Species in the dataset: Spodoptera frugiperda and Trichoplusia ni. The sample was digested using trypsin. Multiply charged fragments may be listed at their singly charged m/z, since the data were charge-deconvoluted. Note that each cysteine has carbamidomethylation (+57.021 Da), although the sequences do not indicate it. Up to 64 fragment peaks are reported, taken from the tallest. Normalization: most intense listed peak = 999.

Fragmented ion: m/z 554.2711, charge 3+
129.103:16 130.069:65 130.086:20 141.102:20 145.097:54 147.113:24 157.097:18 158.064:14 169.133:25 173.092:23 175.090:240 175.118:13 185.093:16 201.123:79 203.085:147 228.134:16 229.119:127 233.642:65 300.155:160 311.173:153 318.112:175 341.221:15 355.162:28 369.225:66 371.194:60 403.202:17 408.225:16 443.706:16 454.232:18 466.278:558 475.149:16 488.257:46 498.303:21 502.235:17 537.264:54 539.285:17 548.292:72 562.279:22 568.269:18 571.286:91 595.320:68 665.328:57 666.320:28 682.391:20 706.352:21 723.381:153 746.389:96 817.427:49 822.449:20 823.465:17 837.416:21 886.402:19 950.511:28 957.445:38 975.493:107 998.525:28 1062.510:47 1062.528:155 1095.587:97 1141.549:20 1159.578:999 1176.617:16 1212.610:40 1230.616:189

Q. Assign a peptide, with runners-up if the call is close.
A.
* MADLAPSGTATM(+15.99)HTIK	99%

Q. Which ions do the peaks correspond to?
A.
ion	m/z
y1-H2O	129.103
y1-NH3	130.086
int TA-CO	145.097
y1	147.113
int PS-CO	157.097
int TA	173.092
a2	175.090
int PS	185.093
int DL-CO	201.123
b2	203.085
int DL	229.119
int ADL	300.155
b3	318.112
int ADLA	371.194
y9 2+	488.257
y4	498.303
b5	502.235
y11-H2O 2+	571.286
y6-CH4SO	682.391
y6	746.389
y7	817.427
y9	975.493
y10-CH4SO	998.525
y10	1062.528
y11-CH4SO	1095.587
y11	1159.578
y12-H2O	1212.610
y12	1230.616

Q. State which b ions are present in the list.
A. b2, b3 and b5.

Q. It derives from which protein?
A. Golgi SNAP receptor complex member 1 (LOC118274540, A0A2H1WCX5, Spodoptera frugiperda), residues 77 to 92; number of other genes with the same peptide: 1.

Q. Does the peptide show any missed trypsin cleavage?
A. Missed sites: 0.

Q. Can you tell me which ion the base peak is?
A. Ion: y11. m/z: 1159.578. Corresponds to the last 11 residues (PSGTATMHTIK), charge 1+.